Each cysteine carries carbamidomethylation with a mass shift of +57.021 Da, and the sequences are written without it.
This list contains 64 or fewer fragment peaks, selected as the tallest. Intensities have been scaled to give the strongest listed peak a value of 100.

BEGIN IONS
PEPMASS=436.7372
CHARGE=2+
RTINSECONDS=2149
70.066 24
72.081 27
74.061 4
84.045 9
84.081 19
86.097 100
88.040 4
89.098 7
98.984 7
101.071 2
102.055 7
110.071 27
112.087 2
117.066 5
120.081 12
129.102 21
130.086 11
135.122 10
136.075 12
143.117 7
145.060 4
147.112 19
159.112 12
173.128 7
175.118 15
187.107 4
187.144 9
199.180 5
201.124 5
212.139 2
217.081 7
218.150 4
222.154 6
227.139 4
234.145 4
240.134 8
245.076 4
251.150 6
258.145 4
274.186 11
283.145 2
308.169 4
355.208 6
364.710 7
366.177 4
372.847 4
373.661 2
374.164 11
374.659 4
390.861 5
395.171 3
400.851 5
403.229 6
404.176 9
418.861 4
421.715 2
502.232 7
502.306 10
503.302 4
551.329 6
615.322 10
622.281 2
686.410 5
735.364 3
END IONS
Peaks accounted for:
- y1 +K, 147.112
- y2 +A, 218.150
- y3 +H, 355.208
- y5 +IM[Oxidation], 615.322
- y5++, 308.169
- y6++ +L, 364.710
- b2 +GS, 145.060
- b3 +L, 258.145
- y1-H2O, 129.102
- y1-NH3, 130.086
- y2-NH3, 201.124
- y5-CH4SO, 551.329
- b3-H2O, 240.134
- a2, 117.066
- immonium K-NH3, 84.081
- immonium L/I, 86.097
- immonium H, 110.071
Leading candidate: GSLIM[Oxidation]HAK
Confidence in the match: 95%
Modified residues: oxidation on M5; Chemical formula: C37H65N11O11S; Calculated monoisotopic mass: 871.4586 Da; Explained intensity: 45%; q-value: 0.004; From protein: Protein-tyrosine kinase 2-beta (Ptk2b, Q9QVP9); Location: 360-367; Organism: Mus musculus; Order taken from the database: G1-S2, I4-M5

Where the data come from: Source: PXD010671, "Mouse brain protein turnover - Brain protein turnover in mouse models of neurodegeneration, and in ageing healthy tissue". Derived from Mus musculus. Experimental condition: medium: heavy lysine (13C6-lysine) diet. Protease: trypsin. MS/MS on Q Exactive, fragmentation by HCD.